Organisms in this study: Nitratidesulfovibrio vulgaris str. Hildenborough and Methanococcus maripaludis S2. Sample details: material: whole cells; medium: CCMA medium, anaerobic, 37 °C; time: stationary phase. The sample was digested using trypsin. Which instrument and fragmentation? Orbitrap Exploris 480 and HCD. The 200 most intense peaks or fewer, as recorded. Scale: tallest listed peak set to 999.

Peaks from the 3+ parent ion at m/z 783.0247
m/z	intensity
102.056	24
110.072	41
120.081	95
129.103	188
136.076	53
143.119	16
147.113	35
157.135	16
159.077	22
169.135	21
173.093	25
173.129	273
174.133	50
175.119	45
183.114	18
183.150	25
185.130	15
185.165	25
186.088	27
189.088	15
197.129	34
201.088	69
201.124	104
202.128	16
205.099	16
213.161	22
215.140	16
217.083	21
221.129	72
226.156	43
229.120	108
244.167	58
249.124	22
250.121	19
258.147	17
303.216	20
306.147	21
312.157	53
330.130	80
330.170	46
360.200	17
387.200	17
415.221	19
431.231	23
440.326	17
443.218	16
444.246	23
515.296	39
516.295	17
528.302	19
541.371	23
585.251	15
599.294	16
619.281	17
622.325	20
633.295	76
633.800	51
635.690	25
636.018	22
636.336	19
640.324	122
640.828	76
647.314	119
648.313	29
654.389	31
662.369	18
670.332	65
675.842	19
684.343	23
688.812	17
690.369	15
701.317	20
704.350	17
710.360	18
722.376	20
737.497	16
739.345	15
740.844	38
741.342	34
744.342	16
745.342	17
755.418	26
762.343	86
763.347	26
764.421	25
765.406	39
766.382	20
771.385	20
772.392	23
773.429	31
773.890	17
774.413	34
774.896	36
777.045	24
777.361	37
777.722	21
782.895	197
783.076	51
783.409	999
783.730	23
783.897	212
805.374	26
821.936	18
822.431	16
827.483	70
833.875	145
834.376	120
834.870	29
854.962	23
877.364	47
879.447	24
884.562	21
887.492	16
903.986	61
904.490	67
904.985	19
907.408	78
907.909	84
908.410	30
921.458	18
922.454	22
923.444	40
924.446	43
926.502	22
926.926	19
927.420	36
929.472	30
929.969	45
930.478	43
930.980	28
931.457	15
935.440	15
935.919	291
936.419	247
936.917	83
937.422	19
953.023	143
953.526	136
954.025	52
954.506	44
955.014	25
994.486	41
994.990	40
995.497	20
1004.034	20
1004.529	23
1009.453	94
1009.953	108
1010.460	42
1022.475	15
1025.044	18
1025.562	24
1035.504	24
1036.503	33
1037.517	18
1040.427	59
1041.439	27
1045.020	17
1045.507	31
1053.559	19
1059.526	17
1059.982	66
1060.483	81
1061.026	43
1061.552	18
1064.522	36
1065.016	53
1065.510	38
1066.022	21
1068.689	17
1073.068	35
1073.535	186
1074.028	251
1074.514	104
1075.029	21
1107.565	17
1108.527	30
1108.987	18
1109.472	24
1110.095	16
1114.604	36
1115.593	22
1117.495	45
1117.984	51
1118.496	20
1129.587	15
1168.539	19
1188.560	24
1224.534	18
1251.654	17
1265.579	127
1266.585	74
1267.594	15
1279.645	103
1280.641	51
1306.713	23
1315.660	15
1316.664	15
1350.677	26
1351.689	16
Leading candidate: LDTFGFGESQPKYDN[+0.9840]GTEQGR (0.99)
Molecular formula: C101H147N27O38
Error: +5.2 ppm
Cleavages seen: 16 of 20
Source protein: OmpA family protein (DVU_1422, Q72C62)
Species: Nitratidesulfovibrio vulgaris
Measured neutral mass: 2346.052 Da
What each peak is: 102.06 imm(E), 120.08 imm(F), 136.08 imm(Y), 175.12 y1, 201.12 a2, 202.13 a2 iso1, 229.12 b2, 306.15 TFG internal, 312.16 b3-H2O, 330.17 b3, 360.20 y3, 633.30 y11^2, 633.80 y11^2 iso1, 647.31 y6, 648.31 y6 iso1, 688.81 y12-NH3^2, 740.84 y13^2, 741.34 y13^2 iso1, 744.34 y7-H2O, 762.34 y7, 763.35 y7 iso1, 777.36 prec-NH3^3, 805.37 y14^2, 833.88 y15^2, 834.38 y15^2 iso1, 834.87 y15^2 iso2, 877.36 y8, 907.41 y16^2, 907.91 y16^2 iso1, 908.41 y16^2 iso2, 926.93 y17-H2O^2, 927.42 y17-NH3^2, 935.92 y17^2, 936.42 y17^2 iso1, 936.92 y17^2 iso2, 937.42 y17^2 iso3, 1009.45 y18^2, 1009.95 y18^2 iso1, 1010.46 y18^2 iso2, 1040.43 y9, 1041.44 y9 iso1, 1059.98 y19^2, 1060.48 y19^2 iso1, 1108.99 y20-NH3^2, 1117.50 y20^2, 1168.54 y10, 1265.58 y11, 1266.59 y11 iso1, 1267.59 y11 iso2